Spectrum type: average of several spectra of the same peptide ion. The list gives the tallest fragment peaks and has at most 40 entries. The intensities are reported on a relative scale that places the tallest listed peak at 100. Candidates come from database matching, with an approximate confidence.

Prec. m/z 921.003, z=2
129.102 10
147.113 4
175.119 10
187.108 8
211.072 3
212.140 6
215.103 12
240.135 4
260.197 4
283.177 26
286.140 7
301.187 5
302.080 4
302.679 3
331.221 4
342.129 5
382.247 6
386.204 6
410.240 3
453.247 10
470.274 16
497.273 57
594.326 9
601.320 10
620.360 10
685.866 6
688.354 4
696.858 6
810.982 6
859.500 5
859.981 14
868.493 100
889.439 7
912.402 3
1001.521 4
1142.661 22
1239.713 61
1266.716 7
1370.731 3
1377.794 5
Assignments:
y1+ 175.119
y4+ 470.274
y7+ 859.500
y10+ 1142.661
y11+ 1239.713
y11++ 620.360
b2+ 215.103
b3+ 286.140
y4-NH3+ 453.247
a2+ 187.108
int KPPS 410.240
Plausible peptides:
* DVAM[Carbamidomethyl]KPPSVYLLPPTR, 55%
* DVAMK[Carbamidomethyl]PPSVYLLPPTR, 35%
The fragments leave the site open.

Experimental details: Derived from Escherichia coli. Fragmentation: HCD.